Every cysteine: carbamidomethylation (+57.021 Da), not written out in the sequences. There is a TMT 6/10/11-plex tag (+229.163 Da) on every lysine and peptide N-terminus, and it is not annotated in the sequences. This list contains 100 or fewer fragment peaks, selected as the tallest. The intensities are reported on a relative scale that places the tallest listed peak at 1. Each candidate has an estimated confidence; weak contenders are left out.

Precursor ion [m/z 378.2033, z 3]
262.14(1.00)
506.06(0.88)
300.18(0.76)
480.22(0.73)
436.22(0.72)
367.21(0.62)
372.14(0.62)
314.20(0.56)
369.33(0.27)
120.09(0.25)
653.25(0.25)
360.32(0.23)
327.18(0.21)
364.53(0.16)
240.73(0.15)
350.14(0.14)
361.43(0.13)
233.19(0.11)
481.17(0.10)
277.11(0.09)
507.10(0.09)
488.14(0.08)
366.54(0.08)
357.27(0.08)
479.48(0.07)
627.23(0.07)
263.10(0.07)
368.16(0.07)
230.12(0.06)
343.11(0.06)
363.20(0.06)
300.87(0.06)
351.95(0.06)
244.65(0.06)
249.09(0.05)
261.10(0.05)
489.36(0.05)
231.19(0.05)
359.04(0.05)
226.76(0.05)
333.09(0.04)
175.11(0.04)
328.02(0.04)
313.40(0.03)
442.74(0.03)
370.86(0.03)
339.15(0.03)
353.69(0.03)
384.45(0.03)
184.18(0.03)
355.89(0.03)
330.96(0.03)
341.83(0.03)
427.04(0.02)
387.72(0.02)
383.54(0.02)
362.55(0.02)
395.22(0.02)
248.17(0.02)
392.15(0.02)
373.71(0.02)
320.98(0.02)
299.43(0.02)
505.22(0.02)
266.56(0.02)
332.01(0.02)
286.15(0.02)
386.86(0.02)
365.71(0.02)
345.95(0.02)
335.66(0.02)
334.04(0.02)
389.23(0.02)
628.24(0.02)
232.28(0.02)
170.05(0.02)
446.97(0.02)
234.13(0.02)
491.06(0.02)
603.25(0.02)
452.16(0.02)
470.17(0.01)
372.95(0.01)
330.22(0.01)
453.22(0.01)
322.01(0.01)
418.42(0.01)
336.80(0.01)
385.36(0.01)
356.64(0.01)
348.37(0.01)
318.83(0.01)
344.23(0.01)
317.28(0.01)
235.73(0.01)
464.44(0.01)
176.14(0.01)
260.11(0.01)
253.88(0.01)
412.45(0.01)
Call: HLFEN[Deamidated]SR
Confidence: high
Close rivals: none in contention
Formula: C47[13C]4H78N13[15N]O15; Theoretical neutral mass: 1131.5876 Da; Explained intensity: 60%; Cleavages seen: 5 of 6; Protein: Outer mitochondrial transmembrane helix translocase (Atad1, Q9D5T0); Protein's organism: Mus musculus; Neutral mass: 1131.588 Da
Fragment annotation: F immonium = 120.09 | y1 = 175.11 | b2 2+ = 240.73 | y2 = 262.14 | b3 2+ = 314.20 | y5 2+ = 327.18 | a1 = 339.15 | b1 = 367.21 | b1 iso1 = 368.16 | p-H2O 3+ = 372.14 | b5 2+ = 436.22 | b2 or b6 2+ = 480.22 | y4-H2O = 488.14 | y4 = 506.06 | y4 iso1 = 507.10 | y5 = 653.25

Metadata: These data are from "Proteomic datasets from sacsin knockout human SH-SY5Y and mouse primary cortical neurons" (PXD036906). Organism of origin: Mus musculus. enzyme=trypsin. Which fragmentation method? CID. Fragment masses are of low resolution, good to about 0.5 m/z.